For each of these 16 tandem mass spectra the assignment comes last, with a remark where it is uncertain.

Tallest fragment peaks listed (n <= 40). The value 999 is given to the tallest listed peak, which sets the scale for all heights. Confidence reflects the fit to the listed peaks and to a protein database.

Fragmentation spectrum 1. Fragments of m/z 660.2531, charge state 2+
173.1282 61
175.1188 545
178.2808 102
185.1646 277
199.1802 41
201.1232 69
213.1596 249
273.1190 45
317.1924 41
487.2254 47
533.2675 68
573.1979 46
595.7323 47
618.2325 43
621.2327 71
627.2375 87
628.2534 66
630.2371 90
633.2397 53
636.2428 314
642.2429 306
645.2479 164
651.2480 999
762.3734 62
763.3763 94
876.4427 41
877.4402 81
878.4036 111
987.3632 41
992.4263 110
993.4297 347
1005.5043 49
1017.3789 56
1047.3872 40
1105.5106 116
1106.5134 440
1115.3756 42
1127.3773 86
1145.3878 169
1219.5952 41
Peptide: unassigned

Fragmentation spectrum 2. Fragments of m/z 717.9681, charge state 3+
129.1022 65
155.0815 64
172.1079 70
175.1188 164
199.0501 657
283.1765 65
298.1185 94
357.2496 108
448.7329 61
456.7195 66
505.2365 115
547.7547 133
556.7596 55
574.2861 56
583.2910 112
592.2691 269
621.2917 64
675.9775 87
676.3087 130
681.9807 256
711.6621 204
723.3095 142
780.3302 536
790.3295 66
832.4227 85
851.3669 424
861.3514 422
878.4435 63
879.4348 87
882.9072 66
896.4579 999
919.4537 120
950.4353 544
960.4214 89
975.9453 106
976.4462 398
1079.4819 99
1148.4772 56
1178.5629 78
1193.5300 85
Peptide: not identified

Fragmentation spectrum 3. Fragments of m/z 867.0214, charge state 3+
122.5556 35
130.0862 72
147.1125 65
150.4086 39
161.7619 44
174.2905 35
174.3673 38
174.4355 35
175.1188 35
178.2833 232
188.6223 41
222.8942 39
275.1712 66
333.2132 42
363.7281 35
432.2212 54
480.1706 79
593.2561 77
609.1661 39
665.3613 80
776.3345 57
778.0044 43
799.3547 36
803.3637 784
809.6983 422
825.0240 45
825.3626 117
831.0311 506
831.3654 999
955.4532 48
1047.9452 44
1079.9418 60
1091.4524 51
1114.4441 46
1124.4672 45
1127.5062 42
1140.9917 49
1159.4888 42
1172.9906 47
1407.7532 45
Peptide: no peptide assigned

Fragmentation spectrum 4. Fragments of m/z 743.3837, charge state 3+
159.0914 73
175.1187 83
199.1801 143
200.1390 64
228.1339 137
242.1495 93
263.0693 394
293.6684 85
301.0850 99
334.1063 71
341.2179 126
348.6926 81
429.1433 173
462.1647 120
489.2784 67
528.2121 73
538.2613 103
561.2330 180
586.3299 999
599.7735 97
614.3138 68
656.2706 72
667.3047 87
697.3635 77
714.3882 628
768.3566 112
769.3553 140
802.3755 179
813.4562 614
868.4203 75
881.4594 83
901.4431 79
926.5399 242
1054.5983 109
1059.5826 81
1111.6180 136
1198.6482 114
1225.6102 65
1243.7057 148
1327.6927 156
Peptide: unknown

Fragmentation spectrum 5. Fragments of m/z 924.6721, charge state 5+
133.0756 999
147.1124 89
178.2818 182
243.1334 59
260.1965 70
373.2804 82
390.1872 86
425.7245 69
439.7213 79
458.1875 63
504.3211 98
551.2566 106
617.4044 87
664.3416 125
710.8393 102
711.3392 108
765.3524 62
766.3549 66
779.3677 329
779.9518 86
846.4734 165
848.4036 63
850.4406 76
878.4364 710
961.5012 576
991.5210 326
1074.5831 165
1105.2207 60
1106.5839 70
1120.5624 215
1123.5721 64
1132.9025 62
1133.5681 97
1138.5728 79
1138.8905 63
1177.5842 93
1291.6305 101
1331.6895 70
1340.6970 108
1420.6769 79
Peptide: not identified

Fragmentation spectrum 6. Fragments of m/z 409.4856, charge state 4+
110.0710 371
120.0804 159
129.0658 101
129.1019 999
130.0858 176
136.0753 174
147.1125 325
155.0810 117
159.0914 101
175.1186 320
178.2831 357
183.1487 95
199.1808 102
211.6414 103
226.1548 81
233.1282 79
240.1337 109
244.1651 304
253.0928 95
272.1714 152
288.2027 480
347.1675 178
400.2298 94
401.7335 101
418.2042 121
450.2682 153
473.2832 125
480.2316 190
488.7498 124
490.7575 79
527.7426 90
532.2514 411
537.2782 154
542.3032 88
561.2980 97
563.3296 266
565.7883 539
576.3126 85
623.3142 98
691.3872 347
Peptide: unassigned

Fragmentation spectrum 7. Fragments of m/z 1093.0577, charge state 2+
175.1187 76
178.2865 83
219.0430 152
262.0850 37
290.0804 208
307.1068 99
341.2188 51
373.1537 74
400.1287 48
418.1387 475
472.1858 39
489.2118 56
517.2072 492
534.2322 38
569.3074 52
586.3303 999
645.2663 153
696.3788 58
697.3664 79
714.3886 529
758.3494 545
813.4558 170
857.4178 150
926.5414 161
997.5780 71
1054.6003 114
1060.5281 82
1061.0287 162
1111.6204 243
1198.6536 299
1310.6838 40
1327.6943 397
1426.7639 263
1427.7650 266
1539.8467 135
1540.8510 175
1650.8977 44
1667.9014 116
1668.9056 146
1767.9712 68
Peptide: unassigned

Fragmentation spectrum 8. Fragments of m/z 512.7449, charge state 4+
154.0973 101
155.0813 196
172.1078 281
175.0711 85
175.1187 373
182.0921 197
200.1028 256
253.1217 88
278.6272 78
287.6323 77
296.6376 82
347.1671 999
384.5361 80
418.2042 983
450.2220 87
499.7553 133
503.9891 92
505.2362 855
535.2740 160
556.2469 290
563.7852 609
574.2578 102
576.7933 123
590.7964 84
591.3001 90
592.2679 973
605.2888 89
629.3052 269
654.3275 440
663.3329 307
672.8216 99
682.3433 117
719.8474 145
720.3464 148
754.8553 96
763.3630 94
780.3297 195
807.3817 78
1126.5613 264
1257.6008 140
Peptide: no peptide assigned

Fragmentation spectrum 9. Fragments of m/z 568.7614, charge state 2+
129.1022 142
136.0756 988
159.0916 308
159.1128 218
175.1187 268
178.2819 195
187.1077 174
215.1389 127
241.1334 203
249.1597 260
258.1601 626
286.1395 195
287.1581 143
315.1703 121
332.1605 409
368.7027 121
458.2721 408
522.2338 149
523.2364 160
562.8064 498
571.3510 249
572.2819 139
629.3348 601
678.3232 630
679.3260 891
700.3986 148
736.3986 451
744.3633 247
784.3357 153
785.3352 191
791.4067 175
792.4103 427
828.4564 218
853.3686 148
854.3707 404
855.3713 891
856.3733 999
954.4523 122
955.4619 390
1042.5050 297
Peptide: no confident match

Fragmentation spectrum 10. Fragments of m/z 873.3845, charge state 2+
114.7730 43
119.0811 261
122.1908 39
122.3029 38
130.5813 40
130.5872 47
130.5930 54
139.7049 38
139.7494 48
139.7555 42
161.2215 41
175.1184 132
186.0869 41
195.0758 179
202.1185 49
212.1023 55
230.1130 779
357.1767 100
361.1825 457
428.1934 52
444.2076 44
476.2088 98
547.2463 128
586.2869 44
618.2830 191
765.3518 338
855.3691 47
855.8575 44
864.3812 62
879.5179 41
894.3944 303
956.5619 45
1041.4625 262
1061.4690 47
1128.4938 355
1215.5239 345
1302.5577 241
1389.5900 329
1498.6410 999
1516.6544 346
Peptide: TAGANGTSGFFC[+57.0215]VDEGR, weak, 50%
Identified fragments:
1498.6410: y14-H2O
230.1130: b3
361.1825: y3
1516.6544: y14
175.1184: y1
476.2088: y4
864.3812: b10
212.1023: b3-H2O
202.1185: a3
186.0869: internal AN

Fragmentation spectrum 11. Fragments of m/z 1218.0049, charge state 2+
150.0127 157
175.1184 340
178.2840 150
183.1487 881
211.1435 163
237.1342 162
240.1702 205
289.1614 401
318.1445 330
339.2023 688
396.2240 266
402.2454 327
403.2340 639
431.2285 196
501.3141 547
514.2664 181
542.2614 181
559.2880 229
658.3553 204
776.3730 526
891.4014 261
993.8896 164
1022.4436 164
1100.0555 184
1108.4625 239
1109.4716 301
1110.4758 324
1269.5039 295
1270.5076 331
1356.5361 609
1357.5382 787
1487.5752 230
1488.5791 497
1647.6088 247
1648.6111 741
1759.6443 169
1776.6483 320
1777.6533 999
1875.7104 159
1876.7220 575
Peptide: not identified

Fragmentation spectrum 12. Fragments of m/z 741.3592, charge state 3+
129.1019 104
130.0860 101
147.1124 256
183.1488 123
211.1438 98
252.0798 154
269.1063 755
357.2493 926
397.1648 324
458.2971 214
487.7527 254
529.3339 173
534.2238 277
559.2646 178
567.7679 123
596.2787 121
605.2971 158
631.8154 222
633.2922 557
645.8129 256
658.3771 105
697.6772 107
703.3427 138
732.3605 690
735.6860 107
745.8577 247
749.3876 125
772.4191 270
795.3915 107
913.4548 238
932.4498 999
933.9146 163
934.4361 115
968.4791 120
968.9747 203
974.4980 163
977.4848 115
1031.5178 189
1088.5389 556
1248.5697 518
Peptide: unassigned

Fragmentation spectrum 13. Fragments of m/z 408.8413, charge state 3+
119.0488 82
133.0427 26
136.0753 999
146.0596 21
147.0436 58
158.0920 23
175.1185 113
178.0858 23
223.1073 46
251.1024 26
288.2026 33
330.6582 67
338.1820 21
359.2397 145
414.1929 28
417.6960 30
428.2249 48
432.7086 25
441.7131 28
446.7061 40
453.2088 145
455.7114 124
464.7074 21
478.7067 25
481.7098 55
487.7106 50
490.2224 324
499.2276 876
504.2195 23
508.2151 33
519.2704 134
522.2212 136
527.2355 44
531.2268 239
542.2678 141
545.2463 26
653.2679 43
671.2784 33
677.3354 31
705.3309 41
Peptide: unassigned

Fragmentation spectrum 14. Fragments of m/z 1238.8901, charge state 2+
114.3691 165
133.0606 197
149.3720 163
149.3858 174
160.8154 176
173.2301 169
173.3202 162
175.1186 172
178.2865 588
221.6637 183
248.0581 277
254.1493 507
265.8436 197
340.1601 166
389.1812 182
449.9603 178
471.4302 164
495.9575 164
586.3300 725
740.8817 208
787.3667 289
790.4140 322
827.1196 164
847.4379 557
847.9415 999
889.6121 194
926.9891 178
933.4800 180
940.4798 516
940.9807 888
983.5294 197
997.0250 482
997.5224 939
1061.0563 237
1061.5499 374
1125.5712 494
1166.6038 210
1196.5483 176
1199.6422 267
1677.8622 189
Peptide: none found

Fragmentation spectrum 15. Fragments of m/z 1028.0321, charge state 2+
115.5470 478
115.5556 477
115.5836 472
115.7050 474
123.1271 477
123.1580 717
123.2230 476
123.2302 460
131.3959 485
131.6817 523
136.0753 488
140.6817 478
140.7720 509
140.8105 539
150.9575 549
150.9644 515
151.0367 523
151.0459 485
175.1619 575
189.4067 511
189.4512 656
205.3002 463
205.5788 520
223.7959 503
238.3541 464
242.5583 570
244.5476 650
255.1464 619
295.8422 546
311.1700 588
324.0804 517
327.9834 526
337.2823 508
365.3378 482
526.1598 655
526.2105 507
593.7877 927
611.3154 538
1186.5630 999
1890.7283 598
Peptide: no confident match

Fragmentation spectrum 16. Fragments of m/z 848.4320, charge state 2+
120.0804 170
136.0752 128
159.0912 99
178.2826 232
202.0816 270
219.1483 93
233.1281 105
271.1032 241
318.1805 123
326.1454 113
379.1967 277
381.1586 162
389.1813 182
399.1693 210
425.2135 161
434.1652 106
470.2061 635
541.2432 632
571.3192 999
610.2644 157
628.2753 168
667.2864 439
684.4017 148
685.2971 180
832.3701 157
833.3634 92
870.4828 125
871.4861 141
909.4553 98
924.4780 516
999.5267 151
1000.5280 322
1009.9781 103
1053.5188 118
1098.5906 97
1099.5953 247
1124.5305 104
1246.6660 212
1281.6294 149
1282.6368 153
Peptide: unidentified

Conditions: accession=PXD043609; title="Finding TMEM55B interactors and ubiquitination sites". The origin of the sample is Homo sapiens. Experimental condition: strain: U2OS; material: cells; genotype: overexpression of TMEM55B-GFP; extract: GFP immunoprecipitation, gel bands. Proteins were subjected to digestion with trypsin. These are HCD spectra acquired on Orbitrap Fusion Lumos.